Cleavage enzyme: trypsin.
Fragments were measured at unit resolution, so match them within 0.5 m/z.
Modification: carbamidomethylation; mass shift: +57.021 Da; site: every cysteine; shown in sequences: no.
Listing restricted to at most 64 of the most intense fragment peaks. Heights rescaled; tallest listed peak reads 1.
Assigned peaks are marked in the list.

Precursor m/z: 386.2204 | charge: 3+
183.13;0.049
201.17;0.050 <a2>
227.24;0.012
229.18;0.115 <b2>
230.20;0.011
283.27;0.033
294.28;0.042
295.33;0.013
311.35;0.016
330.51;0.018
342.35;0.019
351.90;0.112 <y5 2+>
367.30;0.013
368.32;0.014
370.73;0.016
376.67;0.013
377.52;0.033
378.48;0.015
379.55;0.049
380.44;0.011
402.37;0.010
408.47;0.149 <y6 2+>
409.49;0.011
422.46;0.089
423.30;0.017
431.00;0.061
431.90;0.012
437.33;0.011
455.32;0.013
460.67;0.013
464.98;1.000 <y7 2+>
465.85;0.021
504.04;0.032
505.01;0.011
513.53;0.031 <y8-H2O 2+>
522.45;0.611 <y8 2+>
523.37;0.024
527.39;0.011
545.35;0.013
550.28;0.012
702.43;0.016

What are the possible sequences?
LDILYHNLR
Assignment confidence: firm, 99%

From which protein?
Large ribosomal subunit protein uL4m (A0A8W8HZB5), residues 116 to 124 (not unique: other genes encoding it, 2).

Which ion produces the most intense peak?
Peak at m/z 464.98, assigned y7 2+: the last 7 residues (ILYHNLR), charge 2+.

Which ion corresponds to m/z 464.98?
m/z 464.98 = y7 2+; the last 7 residues (ILYHNLR), charge 2+.

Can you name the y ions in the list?
y5, y6, y7 and y8.